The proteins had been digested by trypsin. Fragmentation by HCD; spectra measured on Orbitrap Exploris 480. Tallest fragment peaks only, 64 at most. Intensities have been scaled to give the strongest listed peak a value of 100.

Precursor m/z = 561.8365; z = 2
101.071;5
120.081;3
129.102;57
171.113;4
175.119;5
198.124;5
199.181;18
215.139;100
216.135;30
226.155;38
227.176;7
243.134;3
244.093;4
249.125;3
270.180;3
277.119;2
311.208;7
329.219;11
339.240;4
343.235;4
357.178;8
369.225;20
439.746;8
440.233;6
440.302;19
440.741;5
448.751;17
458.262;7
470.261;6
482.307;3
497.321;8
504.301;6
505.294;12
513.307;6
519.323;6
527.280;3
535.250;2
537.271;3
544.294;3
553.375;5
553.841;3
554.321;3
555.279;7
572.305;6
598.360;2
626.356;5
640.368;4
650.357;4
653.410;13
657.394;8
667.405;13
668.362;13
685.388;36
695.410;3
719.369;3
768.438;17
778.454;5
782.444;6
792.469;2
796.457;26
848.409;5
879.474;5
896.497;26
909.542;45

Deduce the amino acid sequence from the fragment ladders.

The precursor m/z of 561.8365 at charge 2+ translates to a neutral mass of 1121.658 Da.

y ladder, starting at 19.018 for water plus a proton, read from the C-terminus:
y1 175.119: +156.101 = R
y3 369.225: +194.106 = a gap consistent with P + P
y4 497.321: +128.096 = K
y 653.410: +156.089 = a gap consistent with R, or G + V
y 768.438: +115.028 = D
y 896.497: +128.059 = Q
Whole peptide (MH+) minus the last y ion: 226.17 = a gap consistent with L/I + L/I

From the N-terminus, the b series, with one proton (1.007) as its origin:
b2 227.176: +226.169 = a gap consistent with L/I + L/I
b4 470.261: +243.085 = a gap consistent with D + Q, or E + N, or G + W
b5 527.280: +57.019 = G
b6 626.356: +99.076 = V

Together the steps give {226.169}QDGVK{194.106}R, with each open stretch written as its mass.

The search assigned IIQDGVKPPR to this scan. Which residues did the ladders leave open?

226.169 = II (calculated 226.168)
194.106 = PP (calculated 194.106)
The whole peptide comes to 1121.656 Da, against 1121.658 measured.

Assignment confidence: almost certain, 99%
Explained peaks:
immonium Q 101.071
y1+ 175.119
a2+ 199.181
b2+ 227.176
internal-IQD 357.178
y3+ 369.225
y8-H2O++ 439.746
y8-NH3++ 440.233
y8++ 448.751
b4+ 470.261
y4+ 497.321
y9++ 505.294
b5+ 527.280
a6+ 598.360
b6+ 626.356
y6+ 653.410
y7+ 768.438
y8-NH3+ 879.474
y8+ 896.497